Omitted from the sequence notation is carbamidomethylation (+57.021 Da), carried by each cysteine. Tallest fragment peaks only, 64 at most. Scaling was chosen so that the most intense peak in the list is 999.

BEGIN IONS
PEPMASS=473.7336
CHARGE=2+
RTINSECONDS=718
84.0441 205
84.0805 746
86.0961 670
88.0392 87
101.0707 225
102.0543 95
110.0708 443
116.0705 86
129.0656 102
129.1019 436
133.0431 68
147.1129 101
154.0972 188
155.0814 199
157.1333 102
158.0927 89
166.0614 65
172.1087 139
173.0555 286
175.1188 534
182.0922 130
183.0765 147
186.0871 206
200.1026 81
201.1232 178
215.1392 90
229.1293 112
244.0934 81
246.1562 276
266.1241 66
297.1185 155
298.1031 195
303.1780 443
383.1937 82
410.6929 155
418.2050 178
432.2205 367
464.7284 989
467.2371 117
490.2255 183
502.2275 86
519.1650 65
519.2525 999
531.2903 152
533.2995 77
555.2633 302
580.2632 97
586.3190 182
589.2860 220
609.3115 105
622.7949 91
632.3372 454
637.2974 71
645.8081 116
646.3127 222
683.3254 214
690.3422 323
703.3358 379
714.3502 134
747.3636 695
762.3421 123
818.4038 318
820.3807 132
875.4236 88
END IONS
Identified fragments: y1 +R = 175.1188, y2 +A = 246.1562, y4 +ED = 490.2255, y6 +TV = 690.3422, y8 +GA = 818.4038, y9 +G = 875.4236, b2 +AG = 129.0656, b3 +G = 186.0871, y2-NH3 = 229.1293, a2 = 101.0707, a3 = 158.0927, parent-H2O²⁺ = 464.7284, immonium E-H2O = 84.0441, immonium D = 88.0392, immonium E = 102.0543
Potential peptides:
1. AGGATVEDAR | very strong, 98%
Formula: C37H63N13O16; Calculated monoisotopic mass: 945.4516 Da; Mass error: +1.1 ppm; Explained intensity: 26%; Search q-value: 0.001; Protein: Histone lysine methyltransferase, SET, putative (TGME49_292170, S8F0I2); Species: Toxoplasma gondii; Order not fixed by the main ion series: T5-V6, E7-D8
Probable second peptide in the scan: QADLSEQR (2+, m/z 473.73): b2 = 200.1026, y2 = 303.1780, y3 = 432.2205, y4 = 519.2525, y5 = 632.3372, y6 = 747.3636

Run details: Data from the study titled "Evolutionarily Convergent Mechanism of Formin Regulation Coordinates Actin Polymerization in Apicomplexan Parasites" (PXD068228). Species of origin: Toxoplasma gondii ME49. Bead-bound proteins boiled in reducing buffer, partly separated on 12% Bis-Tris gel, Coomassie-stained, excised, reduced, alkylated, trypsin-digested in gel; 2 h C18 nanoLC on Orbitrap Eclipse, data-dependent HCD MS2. Sample conditions: strain: ME49; extract: in-gel tryptic digest. Digested with trypsin. MS instrument: Orbitrap Eclipse.